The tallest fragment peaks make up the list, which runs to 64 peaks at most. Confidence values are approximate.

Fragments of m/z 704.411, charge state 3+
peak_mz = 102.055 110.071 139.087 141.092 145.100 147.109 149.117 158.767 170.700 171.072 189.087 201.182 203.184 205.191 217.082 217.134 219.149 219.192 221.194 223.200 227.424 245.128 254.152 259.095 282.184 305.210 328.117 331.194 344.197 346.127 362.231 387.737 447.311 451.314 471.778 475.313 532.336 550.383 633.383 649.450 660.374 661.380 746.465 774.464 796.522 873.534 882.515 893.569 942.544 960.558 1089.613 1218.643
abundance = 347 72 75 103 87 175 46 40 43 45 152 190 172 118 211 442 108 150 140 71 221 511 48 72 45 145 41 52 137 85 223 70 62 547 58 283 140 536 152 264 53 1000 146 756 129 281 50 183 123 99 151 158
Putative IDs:
1. [+304.2054]-GIGELVSEEPFVVK[+304.2054]: 50%
2. [+304.2054]-GLGELVSEEPFVVK[+304.2054]: 50%
The I/L forms fit the peaks equally well.
Fragment assignments, taking the likeliest candidate: 102.055 -> immonium E | 189.087 -> int(SE-CO) | 217.082 -> int(SE) | 217.134 -> int(PF-CO) | 245.128 -> int(PF) | 305.210 -> cleaved tag | 344.197 -> int(PFV) | 362.231 -> b1 | 451.314 -> y1 | 475.313 -> b2 | 532.336 -> b3 | 550.383 -> y2 | 633.383 -> a4 | 649.450 -> y3 | 660.374 -> y9-H2O^2 | 661.380 -> b4 | 746.465 -> a5 | 774.464 -> b5 | 796.522 -> y4 | 873.534 -> b6 | 893.569 -> y5 | 942.544 -> b7-H2O | 960.558 -> b7 | 1089.613 -> b8 | 1218.643 -> b9

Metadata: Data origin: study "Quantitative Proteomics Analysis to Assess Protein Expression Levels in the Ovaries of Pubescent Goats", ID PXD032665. Organism(s): Capra hircus. Enzymatic digestion was performed using trypsin. Acquisition instrument: Q Exactive HF.